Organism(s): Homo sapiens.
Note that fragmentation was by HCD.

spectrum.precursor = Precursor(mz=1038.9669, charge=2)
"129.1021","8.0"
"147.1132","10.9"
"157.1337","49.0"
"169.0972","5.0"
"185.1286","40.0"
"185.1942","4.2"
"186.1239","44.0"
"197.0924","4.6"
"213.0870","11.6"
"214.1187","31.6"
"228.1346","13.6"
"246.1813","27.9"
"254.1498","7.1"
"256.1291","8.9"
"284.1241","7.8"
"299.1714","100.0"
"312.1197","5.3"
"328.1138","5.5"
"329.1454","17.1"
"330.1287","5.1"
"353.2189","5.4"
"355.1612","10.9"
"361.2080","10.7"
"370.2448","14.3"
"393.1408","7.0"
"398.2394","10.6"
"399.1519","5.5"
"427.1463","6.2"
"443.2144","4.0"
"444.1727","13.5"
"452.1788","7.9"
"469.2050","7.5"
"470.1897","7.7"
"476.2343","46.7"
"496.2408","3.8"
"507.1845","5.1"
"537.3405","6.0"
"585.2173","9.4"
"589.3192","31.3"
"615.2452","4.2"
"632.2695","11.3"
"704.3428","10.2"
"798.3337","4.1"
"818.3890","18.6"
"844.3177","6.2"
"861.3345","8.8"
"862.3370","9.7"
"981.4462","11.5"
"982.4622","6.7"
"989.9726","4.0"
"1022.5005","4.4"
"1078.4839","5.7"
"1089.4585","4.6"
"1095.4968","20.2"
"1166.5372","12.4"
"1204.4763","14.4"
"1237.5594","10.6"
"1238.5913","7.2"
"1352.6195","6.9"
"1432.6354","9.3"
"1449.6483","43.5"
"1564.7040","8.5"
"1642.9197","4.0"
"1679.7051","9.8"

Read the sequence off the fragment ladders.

The precursor is at m/z 1038.9669, its charge is 2+, and its neutral mass is 2075.919 Da.

y series (read from the C-terminus; start 19.018, water plus a proton):
y1 147.1132: +128.0954 = K
y2 246.1813: +99.0681 = V
y3 361.2080: +115.0267 = D
y4 476.2343: +115.0263 = a gap consistent with D
y5 589.3192: +113.0849 = L/I
y6 704.3428: +115.0236 = D
y7 818.3890: +114.0462 = N
y8 981.4462: +163.0572 = Y
y9 1095.4968: +114.0506 = N
y10 1166.5372: +71.0404 = A
y11 1237.5594: +71.0222 = A
y13 1449.6483: +212.0889 = tentatively D + P, order unknown
y15 1679.7051: +230.0568 = a gap consistent with D + D
From the final y ion to the whole peptide (MH+): 397.22 = residues not identified by this step

b ladder (N-terminus first), start = proton (1.007):
b2 185.1286: +184.1213 = tentatively A + L/I, order unknown
b3 299.1714: +114.0428 = N
b4 398.2394: +99.0680 = V

Combined: (184.1213 Da)NV(230.0568 Da)(212.0889 Da)AANYNDL(115.0263 Da)DVK. These steps give only the mass of each gap. L stands for leucine or isoleucine, which have the same mass.

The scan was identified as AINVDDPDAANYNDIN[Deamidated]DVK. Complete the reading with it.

The gap of 184.1213 is AI, calculated 184.121.
The gap of 230.0568 is DD, calculated 230.054.
The gap of 212.0889 is PD, calculated 212.080.
The gap of 115.0263 is N[Deamidated], calculated 115.027.
Calculated mass 2075.928 Da; observed 2075.919 Da.

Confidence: confident, 99%
Peak annotations: 299.17 (b3), 157.13 (a2), 476.23 (y4), 186.12 (NV-CO internal), 1449.65 (y13), 185.13 (b2), 214.12 (NV internal), 589.32 (y5), 246.18 (y2), 1095.50 (y9), 818.39 (y7), 329.15 (NVD internal), 370.24 (a4), 228.13 (IN internal), 444.17 (NVDD internal), 1166.54 (y10), 213.09 (DP internal), 981.45 (y8), 632.27 (PDAANY internal), 147.11 (y1), 355.16 (PDAA internal), 361.21 (y3), 398.24 (b4), 1237.56 (y11), 704.34 (y6), 1679.71 (y15), 1432.64 (y13-NH3), 129.10 (y1-H2O), 284.12 (PDA internal), 469.21 (PDAAN internal), 393.14 (YND internal), 1078.48 (b11-H2O), 328.11 (DDP internal), 399.15 (DPDA internal), 330.13 (VDD internal), 507.18 (NYND internal), 443.21 (IN[Deamidated]DV internal), 496.24 (b5-NH3)